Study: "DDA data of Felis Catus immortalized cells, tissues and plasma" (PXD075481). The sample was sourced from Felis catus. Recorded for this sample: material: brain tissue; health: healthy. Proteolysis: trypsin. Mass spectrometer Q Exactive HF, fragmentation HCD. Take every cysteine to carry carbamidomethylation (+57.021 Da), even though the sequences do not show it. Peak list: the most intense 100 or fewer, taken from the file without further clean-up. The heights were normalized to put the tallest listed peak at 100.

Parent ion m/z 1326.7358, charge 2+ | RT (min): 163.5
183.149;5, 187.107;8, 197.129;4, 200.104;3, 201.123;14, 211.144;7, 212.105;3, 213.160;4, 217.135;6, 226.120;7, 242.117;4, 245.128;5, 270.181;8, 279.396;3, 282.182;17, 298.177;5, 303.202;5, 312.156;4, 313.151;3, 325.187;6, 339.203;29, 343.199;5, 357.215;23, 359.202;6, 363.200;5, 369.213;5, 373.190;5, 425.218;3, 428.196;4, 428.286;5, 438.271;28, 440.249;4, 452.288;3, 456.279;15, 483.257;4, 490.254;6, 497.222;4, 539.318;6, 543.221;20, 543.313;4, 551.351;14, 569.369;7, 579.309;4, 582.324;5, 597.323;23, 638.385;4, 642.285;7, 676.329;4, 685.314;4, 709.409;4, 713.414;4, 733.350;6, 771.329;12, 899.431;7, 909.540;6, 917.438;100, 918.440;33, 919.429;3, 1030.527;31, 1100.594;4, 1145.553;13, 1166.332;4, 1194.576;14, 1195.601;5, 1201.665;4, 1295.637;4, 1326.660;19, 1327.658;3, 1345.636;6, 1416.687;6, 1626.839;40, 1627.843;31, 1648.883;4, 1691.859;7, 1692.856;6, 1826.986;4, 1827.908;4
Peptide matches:
1. SVLGVLSGLTVPIASIDIPSGWDVEK (confidence 99%)
Modified residues: none | Error: +5.6 ppm | Matched intensity: 72% | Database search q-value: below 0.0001 | Protein match: NAD(P)H-hydrate epimerase (NAXE, A0ABI7X5R1) | Taxon: Felis catus | Neutral mass: 2651.457 Da
Peak labels: 183.149 internal PI-CO, 187.107 b2, 197.129 internal VP, 201.123 internal LS, 211.144 internal PI, 213.160 internal VL, 270.181 internal VLG, 282.182 b3-H2O, 298.177 internal TVP, 339.203 b4-H2O, 357.215 b4, 369.213 internal PIAS, 428.196 internal PSGW, 428.286 a5, 438.271 b5-H2O, 456.279 b5, 490.254 y4, 543.221 internal PSGWD, 551.351 b6-H2O, 569.369 b6, 597.323 internal PIASID, 638.385 b7-H2O, 642.285 internal PSGWDV, 676.329 y5, 713.414 b8, 733.350 y6, 899.431 y8-H2O, 909.540 b10-H2O, 917.438 y8, 918.440 y8 M+1, 1030.527 y9, 1145.553 y10, 1416.687 y13, 1626.839 y15, 1627.843 y15 M+1, 1826.986 y17